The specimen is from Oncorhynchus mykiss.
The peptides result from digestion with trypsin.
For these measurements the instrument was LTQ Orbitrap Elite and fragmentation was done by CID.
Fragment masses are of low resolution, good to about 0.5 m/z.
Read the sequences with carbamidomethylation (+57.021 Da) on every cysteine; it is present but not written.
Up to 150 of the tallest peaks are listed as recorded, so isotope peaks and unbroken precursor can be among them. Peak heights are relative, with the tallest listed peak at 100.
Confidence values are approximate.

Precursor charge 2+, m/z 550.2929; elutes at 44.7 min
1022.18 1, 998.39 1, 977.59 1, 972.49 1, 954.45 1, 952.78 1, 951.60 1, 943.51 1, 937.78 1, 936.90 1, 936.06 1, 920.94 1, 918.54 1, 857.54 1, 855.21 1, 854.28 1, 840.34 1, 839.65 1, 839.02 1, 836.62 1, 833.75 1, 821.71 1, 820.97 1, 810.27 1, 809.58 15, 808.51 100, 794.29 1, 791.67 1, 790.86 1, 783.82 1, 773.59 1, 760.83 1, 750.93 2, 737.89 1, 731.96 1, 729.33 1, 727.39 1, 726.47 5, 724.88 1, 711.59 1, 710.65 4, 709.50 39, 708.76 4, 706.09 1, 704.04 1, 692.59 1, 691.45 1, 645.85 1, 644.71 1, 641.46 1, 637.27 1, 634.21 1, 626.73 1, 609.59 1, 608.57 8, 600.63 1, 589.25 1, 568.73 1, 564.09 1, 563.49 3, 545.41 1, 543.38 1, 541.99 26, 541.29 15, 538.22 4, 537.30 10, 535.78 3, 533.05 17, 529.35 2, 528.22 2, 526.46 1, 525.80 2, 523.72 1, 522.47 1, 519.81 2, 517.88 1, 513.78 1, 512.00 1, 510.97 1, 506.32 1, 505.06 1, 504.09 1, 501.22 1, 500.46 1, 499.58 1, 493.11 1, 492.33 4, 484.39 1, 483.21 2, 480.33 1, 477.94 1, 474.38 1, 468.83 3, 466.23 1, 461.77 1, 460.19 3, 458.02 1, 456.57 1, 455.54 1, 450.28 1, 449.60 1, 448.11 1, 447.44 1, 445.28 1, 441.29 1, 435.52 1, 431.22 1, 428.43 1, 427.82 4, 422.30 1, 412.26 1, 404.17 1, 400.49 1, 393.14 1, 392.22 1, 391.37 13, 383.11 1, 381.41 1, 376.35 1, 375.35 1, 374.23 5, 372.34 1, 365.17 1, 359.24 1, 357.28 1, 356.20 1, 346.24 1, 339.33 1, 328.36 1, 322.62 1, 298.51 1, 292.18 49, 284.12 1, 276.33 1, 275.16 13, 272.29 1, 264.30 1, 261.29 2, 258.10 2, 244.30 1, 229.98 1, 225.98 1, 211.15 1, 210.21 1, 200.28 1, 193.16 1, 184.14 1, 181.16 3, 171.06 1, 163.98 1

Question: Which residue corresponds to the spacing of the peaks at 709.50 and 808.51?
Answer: Here the gap is 99.01, a match for valine (V) with its residue mass of 99.07.

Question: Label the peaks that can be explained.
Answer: b2-NH3 (275.16); b2 (292.18); b3 (391.37); b3 iso1 (392.22); y8++ (468.83); b4 (492.33); y4 (537.30); y4 iso1 (538.22); prec-H2O++ (541.29); b5 (563.49); y5 (608.57); y5 iso1 (609.59); y6 (709.50); y6 iso1 (710.65); b6 (726.47); b6 iso1 (727.39); y7 (808.51); y7 iso1 (809.58)

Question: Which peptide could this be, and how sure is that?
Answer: YQVTAYLNK
Chance of being right: 0.99

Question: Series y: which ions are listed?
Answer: y4, y5, y6, y7 and y8.

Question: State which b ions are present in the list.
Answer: b2, b3, b4, b5 and b6.